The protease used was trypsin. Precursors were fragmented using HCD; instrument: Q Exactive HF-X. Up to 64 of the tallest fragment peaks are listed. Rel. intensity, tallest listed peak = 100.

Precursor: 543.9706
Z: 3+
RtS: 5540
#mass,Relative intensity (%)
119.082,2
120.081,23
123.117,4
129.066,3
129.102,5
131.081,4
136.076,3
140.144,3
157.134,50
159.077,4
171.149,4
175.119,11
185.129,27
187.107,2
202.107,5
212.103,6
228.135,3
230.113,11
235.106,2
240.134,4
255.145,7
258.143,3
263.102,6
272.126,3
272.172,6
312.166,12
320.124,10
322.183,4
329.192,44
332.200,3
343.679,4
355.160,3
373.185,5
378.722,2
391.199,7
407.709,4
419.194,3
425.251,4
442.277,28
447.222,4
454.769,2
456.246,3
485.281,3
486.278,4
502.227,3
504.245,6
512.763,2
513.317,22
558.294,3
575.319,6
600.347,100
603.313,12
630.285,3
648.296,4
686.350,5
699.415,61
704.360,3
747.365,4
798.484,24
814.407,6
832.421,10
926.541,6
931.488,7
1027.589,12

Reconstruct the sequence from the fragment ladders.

Precursor: m/z 543.9706; charge: 3+; neutral mass: 1628.890 Da.

y series, read from the C-terminus, beginning at water plus a proton (19.018):
y1 175.119: +156.101 = R
y2 272.172: +97.053 = P
y3 329.192: +57.020 = G
y4 442.277: +113.085 = L/I
y5 513.317: +71.040 = A
y6 600.347: +87.030 = S
y7 699.415: +99.068 = V
y8 798.484: +99.069 = V
y9 926.541: +128.057 = Q
y10 1027.589: +101.048 = T
Taking the last y ion from MH+ leaves 602.31 = unidentified residues

b series, reading in from the N-terminus, initial value a proton (1.007):
b2 185.129: +184.122 = a gap, perhaps A + L/I
b3 332.200: +147.071 = F
b4 447.222: +115.022 = D
b5 504.245: +57.023 = G
b6 603.313: +99.068 = V
b7 704.360: +101.047 = T
b8 832.421: +128.061 = Q
b9 931.488: +99.067 = V

These steps get as far as [184.122]FDGVTQVVSALGPR, leaving the gaps open. Leu and Ile weigh the same, so both are written L.

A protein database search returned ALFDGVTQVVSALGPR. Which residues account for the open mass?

184.122: AL, 184.121 by calculation
Calculated mass 1628.889 Da; observed 1628.890 Da.

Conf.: 0.99
Explained peaks:
- immonium F, 120.081
- internal SA-CO, 131.081
- a2, 157.134
- internal SA, 159.077
- y1, 175.119
- b2, 185.129
- internal VS, 187.107
- internal TQ-H2O, 212.103
- internal QV, 228.135
- internal TQ, 230.113
- internal FD-CO, 235.106
- internal GVT-H2O, 240.134
- y2-NH3, 255.145
- internal GVT, 258.143
- internal FD, 263.102
- internal DGV, 272.126
- y2, 272.172
- y3-NH3, 312.166
- internal FDG, 320.124
- y3, 329.192
- b3, 332.200
- internal FDGV, 419.194
- y4-NH3, 425.251
- y4, 442.277
- b4, 447.222
- y9-H2O²⁺, 454.769
- b5, 504.245
- y5, 513.317
- a6, 575.319
- y6, 600.347
- b6, 603.313
- b7-H2O, 686.350
- y7, 699.415
- b7, 704.360
- y8, 798.484
- b8-H2O, 814.407
- b8, 832.421
- y9, 926.541
- b9, 931.488
- y10, 1027.589